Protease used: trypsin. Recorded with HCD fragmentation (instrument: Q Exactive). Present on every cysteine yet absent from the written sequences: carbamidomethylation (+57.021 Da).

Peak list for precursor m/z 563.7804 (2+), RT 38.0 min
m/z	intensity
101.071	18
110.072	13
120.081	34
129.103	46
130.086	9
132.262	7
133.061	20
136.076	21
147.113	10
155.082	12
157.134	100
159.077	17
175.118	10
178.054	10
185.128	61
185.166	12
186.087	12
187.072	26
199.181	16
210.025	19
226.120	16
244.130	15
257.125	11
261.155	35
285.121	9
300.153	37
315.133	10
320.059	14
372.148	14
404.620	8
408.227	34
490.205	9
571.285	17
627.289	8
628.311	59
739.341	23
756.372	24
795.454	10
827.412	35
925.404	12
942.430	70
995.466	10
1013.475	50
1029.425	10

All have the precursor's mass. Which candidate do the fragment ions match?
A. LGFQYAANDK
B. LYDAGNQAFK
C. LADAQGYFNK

Which one? C, LADAQGYFNK. The b and y ions that match come to 2 for A, 2 for B and 11 for C.

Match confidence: high
Identified fragments:
147.113 → y1
261.155 → y2
408.227 → y3
571.285 → y4
628.311 → y5
756.372 → y6
827.412 → y7
942.430 → y8
1013.475 → y9
185.128 → b2
300.153 → b3
129.103 → y1-H2O
130.086 → y1-NH3
244.130 → y2-NH3
739.341 → y6-NH3
925.404 → y8-NH3
995.466 → y9-H2O
157.134 → a2
159.077 → internal AD-CO
186.087 → internal QG
187.072 → internal AD
257.125 → internal AQG
315.133 → internal DAQ
101.071 → Imm-Q
120.081 → Imm-F
136.076 → Imm-Y